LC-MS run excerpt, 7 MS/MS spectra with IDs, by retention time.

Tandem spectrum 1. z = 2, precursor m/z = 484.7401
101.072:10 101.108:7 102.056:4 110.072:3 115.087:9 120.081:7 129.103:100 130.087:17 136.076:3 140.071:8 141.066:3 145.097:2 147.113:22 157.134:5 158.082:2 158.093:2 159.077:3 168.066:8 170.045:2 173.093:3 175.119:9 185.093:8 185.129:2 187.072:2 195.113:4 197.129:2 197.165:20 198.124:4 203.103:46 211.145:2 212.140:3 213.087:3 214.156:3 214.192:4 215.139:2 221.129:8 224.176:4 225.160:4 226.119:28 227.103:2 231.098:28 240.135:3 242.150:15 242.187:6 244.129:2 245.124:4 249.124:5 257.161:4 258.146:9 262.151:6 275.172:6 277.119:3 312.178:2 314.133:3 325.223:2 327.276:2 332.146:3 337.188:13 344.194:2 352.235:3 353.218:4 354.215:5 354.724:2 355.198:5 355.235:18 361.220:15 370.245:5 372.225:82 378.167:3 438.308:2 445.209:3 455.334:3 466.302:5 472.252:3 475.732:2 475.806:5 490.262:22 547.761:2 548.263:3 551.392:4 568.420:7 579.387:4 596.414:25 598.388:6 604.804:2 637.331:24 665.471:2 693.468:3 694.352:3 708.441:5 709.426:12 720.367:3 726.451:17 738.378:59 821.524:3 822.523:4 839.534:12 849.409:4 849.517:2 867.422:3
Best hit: TETFEVSR [almost certain, 99%]
Cleavages seen: 7 of 7
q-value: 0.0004
Residues the ladder does not order: none
Interpreted peaks:
- y6, 738.38
- a2, 203.10
- b2, 231.10
- y5, 637.33
- y4, 490.26
- y3, 361.22
- y1, 175.12
- Imm-F, 120.08
- y2, 262.15
- Imm-E, 102.06
- y7-H2O, 849.41
- y2-NH3, 245.12
- y7, 867.42
- internal ETF, 378.17
- y6-H2O, 720.37
- b3, 332.15
- b3-H2O, 314.13
- y4-H2O, 472.25
- b2-H2O, 213.09
- p-H2O++, 475.73
- y3-NH3, 344.19
- y1-NH3, 158.09

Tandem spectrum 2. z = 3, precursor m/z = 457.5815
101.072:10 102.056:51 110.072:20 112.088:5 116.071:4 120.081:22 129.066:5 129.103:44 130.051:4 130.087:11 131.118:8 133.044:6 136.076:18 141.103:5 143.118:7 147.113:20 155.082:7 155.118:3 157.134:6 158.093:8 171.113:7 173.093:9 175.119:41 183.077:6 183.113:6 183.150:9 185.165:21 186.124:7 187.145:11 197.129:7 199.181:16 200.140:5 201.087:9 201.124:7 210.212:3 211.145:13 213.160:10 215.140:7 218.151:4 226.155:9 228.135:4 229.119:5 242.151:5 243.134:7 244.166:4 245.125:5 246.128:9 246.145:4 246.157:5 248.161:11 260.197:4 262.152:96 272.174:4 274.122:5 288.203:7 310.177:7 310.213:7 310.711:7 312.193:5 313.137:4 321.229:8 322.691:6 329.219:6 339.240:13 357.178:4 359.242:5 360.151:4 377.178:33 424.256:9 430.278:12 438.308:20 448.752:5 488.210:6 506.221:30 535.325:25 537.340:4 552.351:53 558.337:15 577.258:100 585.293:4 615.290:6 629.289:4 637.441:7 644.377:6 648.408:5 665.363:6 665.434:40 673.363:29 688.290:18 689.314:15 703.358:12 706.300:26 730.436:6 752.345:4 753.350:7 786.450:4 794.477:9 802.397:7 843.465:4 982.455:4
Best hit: KPLVNLEAEDSR [almost certain, 99%]
Cleavages seen: 10 of 11
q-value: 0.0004
Residues the ladder does not order: K1-P2
Interpreted peaks:
- y5, 577.26
- y2, 262.15
- b5, 552.35
- Imm-E, 102.06
- y1, 175.12
- b6, 665.43
- y3, 377.18
- y4, 506.22
- y6, 706.30
- b5-NH3, 535.33
- internal LV-CO, 185.17
- b4, 438.31
- y6-H2O, 688.29
- b4-NH3++, 211.15
- b3, 339.24
- internal LV, 213.16
- internal EA-CO, 173.09
- b2, 226.16
- b7, 794.48
- b8-H2O++, 424.26
- internal EA, 201.09
- y1-NH3, 158.09
- b3-H2O, 321.23
- internal LE, 243.13
- a6, 637.44
- internal LE-CO, 215.14
- internal PLV, 310.21
- y4-H2O, 488.21
- internal EA-H2O, 183.08
- y2-NH3, 245.13
- b6-NH3, 648.41
- internal NL-CO, 200.14
- Imm-R-NH3, 112.09
- internal PLVNL, 537.34
- internal NL, 228.14
- internal NLE, 357.18
- y3-NH3, 360.15

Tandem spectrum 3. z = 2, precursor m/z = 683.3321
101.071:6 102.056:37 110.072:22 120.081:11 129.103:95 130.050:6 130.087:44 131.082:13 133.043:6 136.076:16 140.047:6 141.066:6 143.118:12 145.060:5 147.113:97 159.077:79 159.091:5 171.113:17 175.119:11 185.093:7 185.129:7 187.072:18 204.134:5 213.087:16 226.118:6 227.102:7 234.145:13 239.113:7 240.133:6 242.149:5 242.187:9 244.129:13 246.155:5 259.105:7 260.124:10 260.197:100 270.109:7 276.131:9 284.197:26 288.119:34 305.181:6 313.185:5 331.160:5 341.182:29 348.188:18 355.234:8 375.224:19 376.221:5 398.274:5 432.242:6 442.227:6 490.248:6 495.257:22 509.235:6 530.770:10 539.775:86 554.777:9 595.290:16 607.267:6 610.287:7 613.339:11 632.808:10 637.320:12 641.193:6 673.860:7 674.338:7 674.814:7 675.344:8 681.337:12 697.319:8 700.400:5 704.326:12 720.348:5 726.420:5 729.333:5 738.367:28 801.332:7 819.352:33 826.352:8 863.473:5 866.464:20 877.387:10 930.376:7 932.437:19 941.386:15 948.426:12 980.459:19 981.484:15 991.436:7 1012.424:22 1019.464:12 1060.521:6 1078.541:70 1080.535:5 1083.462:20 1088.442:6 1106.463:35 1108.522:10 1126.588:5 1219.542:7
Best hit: TGEPDKTFDDLK [almost certain, 99%]
Cleavages seen: 11 of 11
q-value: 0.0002
Residues the ladder does not order: none
Interpreted peaks:
- y2, 260.20
- y1, 147.11
- y1-H2O, 129.10
- y9++, 539.78
- b2, 159.08
- y9, 1078.54
- y1-NH3, 130.09
- Imm-E, 102.06
- b10, 1106.46
- b3, 288.12
- internal PDK, 341.18
- y6, 738.37
- y7, 866.46
- y3, 375.22
- internal GE, 187.07
- y10-H2O++, 595.29
- internal PD, 213.09
- y8, 981.48
- a2, 131.08
- internal DK, 244.13
- y5, 637.32
- internal PDKTFD, 704.33
- Imm-F, 120.08
- y9-H2O++, 530.77
- a3, 260.12
- y11++, 632.81
- y2-H2O, 242.19
- b3-H2O, 270.11
- b11, 1219.54
- internal PD-CO, 185.09
- b9, 991.44
- p-NH3++, 674.81
- internal EP, 227.10
- b2-H2O, 141.07
- y4, 490.25
- internal PDKT, 442.23
Likely also present: GLLAADESTGTM[Oxidation]GK (2+), giving b2 171.11, y2 204.13, b3 284.20, b4 355.23, y6 610.29, y7 697.32, y9 941.39, y10 1012.42, y11 1083.46

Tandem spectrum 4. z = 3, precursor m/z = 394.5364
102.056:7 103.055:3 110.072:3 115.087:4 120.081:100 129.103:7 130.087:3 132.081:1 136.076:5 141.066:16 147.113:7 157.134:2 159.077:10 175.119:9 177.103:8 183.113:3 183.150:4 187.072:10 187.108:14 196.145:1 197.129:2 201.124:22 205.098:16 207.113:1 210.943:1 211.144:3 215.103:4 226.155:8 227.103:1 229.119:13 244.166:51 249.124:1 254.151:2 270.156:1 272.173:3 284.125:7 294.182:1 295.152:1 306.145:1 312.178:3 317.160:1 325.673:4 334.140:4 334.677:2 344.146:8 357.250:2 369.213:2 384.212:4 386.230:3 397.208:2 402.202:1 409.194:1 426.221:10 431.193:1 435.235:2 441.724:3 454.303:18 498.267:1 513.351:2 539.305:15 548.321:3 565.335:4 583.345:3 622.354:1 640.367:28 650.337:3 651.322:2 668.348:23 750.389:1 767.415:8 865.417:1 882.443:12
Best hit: ADLDVELNHR [almost certain, 99%]
Cleavages seen: 8 of 9
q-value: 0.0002
Residues the ladder does not order: A1-D2
Interpreted peaks:
- y5, 668.35
- y4, 539.31
- y7, 882.44
- b2, 187.07
- a2, 159.08
- y3, 426.22
- y1, 175.12
- internal DLD, 344.15
- y6, 767.42
- Imm-E, 102.06
- y5-H2O++, 325.67
- y6++, 384.21
- y2, 312.18
- y7++, 441.72
- y5-H2O, 650.34
- Imm-H, 110.07
- y5-NH3, 651.32
- y5++, 334.68
- y7-NH3, 865.42
- y8++, 498.27
- y3-NH3, 409.19
- y2-NH3, 295.15
- y6-NH3, 750.39
- y4++, 270.16

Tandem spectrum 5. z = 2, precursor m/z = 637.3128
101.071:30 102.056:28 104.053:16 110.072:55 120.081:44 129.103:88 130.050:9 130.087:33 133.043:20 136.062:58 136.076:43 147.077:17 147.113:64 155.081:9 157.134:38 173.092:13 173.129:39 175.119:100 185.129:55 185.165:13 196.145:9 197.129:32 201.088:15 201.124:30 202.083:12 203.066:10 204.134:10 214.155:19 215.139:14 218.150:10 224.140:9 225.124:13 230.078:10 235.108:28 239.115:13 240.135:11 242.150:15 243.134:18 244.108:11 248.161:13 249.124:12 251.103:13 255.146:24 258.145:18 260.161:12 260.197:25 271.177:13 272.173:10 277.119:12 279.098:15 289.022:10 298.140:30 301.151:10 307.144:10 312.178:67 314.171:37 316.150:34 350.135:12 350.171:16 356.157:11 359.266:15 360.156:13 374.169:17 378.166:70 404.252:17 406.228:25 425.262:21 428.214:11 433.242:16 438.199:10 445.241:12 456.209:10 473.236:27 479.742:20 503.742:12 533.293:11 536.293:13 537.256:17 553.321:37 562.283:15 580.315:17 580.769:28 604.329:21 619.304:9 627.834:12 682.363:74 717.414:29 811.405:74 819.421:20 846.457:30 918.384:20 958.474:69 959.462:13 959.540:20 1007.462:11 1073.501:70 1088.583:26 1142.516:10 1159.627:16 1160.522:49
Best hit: LSDFEEQIHR [almost certain, 99%]
Cleavages seen: 9 of 9
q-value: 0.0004
Residues the ladder does not order: none
Interpreted peaks:
- y1, 175.12
- y6, 811.41
- y5, 682.36
- y8, 1073.50
- y7, 958.47
- y2, 312.18
- Imm-H, 110.07
- Imm-F, 120.08
- a2, 173.13
- y4, 553.32
- b3, 316.15
- b3-H2O, 298.14
- b2, 201.12
- Imm-Q, 101.07
- Imm-E, 102.06
- y9++, 580.77
- y3, 425.26
- y7++, 479.74
- y8++, 537.26
- y4-NH3, 536.29
- internal SDF, 350.14
- y9-H2O, 1142.52
Likely also present: IAELELAEKEK (2+), giving y1 147.11, b2 185.13, b3 314.17, y3 404.25, y4 533.29, y5 604.33, y6 717.41, y7 846.46, y8 959.54, y9 1088.58, y10 1159.63

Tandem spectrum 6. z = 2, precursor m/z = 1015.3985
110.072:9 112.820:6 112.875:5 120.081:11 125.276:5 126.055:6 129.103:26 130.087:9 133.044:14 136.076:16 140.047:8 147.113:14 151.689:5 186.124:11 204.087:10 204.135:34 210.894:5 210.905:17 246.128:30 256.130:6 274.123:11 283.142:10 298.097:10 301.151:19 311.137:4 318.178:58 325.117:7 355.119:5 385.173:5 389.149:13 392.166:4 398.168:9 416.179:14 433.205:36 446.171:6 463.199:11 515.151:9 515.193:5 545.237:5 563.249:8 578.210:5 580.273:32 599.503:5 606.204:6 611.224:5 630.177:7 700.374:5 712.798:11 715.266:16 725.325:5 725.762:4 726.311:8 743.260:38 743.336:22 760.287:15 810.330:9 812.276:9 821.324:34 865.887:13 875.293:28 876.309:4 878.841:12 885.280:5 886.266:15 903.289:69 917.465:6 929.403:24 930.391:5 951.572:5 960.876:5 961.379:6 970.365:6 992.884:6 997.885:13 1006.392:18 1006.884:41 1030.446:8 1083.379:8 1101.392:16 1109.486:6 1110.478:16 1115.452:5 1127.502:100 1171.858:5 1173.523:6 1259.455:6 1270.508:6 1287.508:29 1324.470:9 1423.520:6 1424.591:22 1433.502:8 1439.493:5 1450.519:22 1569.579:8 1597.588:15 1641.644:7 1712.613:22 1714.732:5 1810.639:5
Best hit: C[Carbamidomethyl]LDGC[Carbamidomethyl]HC[Carbamidomethyl]PTGEYFDNGK [almost certain, 99%]
Cleavages seen: 14 of 16
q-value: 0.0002
Residues the ladder does not order: C1-L2, G10-E11
Interpreted peaks:
- y10, 1127.50
- b7, 903.29
- y3, 318.18
- p-NH3++, 1006.88
- b6, 743.26
- y4, 433.21
- y2, 204.14
- y14++, 821.32
- y5, 580.27
- a2, 246.13
- a7, 875.29
- y1-H2O, 129.10
- y8, 929.40
- b14, 1712.61
- y12, 1424.59
- b12, 1450.52
- y6, 743.34
- y3-NH3, 301.15
- p-H2O++, 1006.39
- a6, 715.27
- y10-NH3, 1110.48
- b9, 1101.39
- Imm-Y, 136.08
- b13, 1597.59
- y1, 147.11
- a1, 133.04
- y4-NH3, 416.18
- b3, 389.15
- y15++, 878.84
- y2-H2O, 186.12
- Imm-F, 120.08
- b2, 274.12
- y12++, 712.80
- internal C[Carbamidomethyl]H, 298.10
- internal YF-CO, 283.14
- Imm-H, 110.07
- internal GC[Carbamidomethyl]HC[Carbamidomethyl], 515.15
- y1-NH3, 130.09
- b9-H2O, 1083.38
- y5-NH3, 563.25
- y6-NH3, 726.31
- y9, 1030.45
- y14, 1641.64
- y10-H2O, 1109.49
- b5, 606.20
- b4, 446.17
- internal PTG, 256.13
- y11-NH3, 1270.51
- b7-H2O, 885.28
- internal PTGE, 385.17
- a5, 578.21
- y6-H2O, 725.33
- internal GC[Carbamidomethyl]H, 355.12
- b12++, 725.76
- internal YF, 311.14

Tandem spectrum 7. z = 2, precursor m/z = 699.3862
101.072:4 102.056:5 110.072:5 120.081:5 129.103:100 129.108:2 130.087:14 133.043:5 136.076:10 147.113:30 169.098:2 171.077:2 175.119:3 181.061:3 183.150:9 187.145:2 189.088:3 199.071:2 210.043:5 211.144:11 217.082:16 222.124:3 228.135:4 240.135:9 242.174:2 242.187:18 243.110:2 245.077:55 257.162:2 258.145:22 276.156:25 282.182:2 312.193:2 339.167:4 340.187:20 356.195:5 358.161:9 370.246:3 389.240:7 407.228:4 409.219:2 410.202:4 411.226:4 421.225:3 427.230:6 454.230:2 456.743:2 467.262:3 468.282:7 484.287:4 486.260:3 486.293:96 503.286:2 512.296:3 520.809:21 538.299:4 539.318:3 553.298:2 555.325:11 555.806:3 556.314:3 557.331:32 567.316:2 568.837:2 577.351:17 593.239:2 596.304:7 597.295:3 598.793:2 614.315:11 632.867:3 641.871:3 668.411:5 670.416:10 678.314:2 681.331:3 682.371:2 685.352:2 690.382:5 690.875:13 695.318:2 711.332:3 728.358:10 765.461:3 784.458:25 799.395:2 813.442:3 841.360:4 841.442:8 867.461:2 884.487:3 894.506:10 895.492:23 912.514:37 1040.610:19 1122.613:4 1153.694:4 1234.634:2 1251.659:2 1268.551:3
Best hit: DELKQNIAPLEK [almost certain, 99%]
Cleavages seen: 11 of 11
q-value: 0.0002
Residues the ladder does not order: none
Interpreted peaks:
- y1-H2O, 129.10
- y4, 486.29
- b2, 245.08
- y8, 912.51
- y5, 557.33
- y1, 147.11
- y2, 276.16
- y7, 784.46
- y8-NH3, 895.49
- y2-H2O, 258.15
- y9++, 520.81
- internal PLE, 340.19
- y9, 1040.61
- internal LK, 242.19
- y10++, 577.35
- a2, 217.08
- y1-NH3, 130.09
- p-NH3++, 690.88
- b5, 614.32
- internal PL, 211.14
- y6, 670.42
- y8-H2O, 894.51
- b6, 728.36
- b3, 358.16
- internal PL-CO, 183.15
- b7, 841.44
- y3, 389.24
- y4-H2O, 468.28
- b5-H2O, 596.30
- internal QNIA, 427.23
- Imm-E, 102.06
- p-H2O++, 690.38
- internal QNI, 356.20
- internal APLE, 411.23
- internal LKQN, 484.29
- y10, 1153.69
- internal NI, 228.14
- Imm-Q, 101.07
- b10, 1122.61
- b4, 486.26
- y5-H2O, 539.32
- y11++, 641.87
- y11-H2O++, 632.87
- y9-NH3++, 512.30
- a7, 813.44
- b6-NH3, 711.33
- b7++, 421.23
- internal LKQ, 370.25
- b11, 1251.66
- internal QN, 243.11
- internal IAP, 282.18
- y10-NH3++, 568.84
- internal AP, 169.10
- b8++, 456.74
- b10-NH3++, 553.30
- b11-NH3, 1234.63
- internal KQ, 257.16

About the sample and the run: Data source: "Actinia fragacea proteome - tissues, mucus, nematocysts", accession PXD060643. Organism(s): Actinia fragacea. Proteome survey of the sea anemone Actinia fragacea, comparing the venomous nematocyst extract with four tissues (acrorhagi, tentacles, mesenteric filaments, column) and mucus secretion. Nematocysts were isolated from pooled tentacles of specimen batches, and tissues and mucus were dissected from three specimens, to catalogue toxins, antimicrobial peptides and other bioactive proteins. Conditions of this sample: extract: SDT buffer protein extract, trypsin digest. The digesting enzyme was trypsin. Spectra were recorded on Q Exactive HF using HCD fragmentation.